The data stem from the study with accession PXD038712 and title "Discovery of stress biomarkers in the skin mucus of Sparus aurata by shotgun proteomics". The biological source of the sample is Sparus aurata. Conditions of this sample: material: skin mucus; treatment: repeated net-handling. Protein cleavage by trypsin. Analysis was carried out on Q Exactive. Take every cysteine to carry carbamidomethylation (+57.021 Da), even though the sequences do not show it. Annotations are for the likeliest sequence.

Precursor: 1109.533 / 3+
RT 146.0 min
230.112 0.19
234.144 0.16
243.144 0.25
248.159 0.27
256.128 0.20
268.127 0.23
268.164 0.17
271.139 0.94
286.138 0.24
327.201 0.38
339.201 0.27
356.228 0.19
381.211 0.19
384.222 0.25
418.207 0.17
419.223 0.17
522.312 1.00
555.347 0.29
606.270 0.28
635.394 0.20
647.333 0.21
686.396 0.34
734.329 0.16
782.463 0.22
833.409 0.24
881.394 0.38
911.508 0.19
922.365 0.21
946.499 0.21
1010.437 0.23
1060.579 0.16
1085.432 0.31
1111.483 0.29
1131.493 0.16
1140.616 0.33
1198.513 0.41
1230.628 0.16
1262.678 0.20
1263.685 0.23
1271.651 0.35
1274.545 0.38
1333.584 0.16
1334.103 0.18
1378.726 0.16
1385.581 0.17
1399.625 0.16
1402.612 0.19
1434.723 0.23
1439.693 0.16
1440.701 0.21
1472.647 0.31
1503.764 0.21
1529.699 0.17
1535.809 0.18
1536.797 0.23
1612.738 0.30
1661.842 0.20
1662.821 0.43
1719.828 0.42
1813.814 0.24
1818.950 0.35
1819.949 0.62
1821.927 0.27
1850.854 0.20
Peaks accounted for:
- 256.128: b3-H2O+
- 522.312: y4+
- 635.394: y5+
- 782.463: y6+
- 911.508: y7+
- 1131.493: b11-NH3+
- 1140.616: y9+
- 1271.651: y10+
- 1434.723: y11+
- 1662.821: y13+
- 1719.828: y14+
- 1850.854: y15+
Candidate peptides: {"TTAEGMQTTLNTNLMGPMYMTQEFLPHLR": "fairly confident"}
Chemical formula: C143H228N38O45S4
Share of listed intensity explained: 23%
Cleavages seen: 10 of 28
Neutral mass: 3325.577 Da
Residues the ladder does not order: T1-L14, P17-M18, T21-Q22, P26-R29